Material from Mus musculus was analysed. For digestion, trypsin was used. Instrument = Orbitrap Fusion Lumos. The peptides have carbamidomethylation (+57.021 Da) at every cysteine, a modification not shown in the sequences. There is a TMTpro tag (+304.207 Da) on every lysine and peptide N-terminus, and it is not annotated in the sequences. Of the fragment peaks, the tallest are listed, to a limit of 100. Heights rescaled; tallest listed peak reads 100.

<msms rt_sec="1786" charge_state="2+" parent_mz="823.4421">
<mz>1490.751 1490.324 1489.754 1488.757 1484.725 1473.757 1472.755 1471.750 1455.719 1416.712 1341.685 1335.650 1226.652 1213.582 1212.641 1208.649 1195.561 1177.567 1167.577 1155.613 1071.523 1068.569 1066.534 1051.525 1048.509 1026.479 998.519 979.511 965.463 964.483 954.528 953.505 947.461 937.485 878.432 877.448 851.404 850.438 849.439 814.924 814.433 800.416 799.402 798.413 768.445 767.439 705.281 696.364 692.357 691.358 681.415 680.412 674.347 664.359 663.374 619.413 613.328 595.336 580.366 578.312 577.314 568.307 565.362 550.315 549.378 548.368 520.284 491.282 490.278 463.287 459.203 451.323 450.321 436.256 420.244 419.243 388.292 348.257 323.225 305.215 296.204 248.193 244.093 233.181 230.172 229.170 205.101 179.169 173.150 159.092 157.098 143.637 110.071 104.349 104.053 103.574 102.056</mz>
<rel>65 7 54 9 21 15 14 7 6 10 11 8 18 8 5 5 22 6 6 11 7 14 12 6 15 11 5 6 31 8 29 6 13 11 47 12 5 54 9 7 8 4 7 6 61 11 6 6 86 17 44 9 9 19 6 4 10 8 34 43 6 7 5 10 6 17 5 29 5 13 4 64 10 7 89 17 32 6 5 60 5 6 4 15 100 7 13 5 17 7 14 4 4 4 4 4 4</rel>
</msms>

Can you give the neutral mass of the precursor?
1644.870 Da, the result of (m/z minus 1.00728) times 2.

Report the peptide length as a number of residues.
It has 9 residues.

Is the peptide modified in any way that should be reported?
No, none.

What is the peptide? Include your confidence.
DASNWSTEK
Probability correct: 99%

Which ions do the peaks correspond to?
immonium E 102.056, immonium W 159.092, cleaved tag 305.215, b1 420.244, y1 451.323, int. ASNW 459.203, a2 463.287, b2 491.282, a3 550.315, b3 578.312, y2 580.366, a4 664.359, b4-H2O 674.347, y3 681.415, b4 692.357, y4 768.445, parent-H2O 2+ 814.433, parent-NH3 2+ 814.924, a5 850.438, b5 878.432, b6-H2O 947.461, y5 954.528, b6 965.463, b7-H2O 1048.509, y6 1068.569, y7 1155.613, b8 1195.561, y8 1226.652

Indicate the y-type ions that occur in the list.
y1, y2, y3, y4, y5, y6, y7 and y8.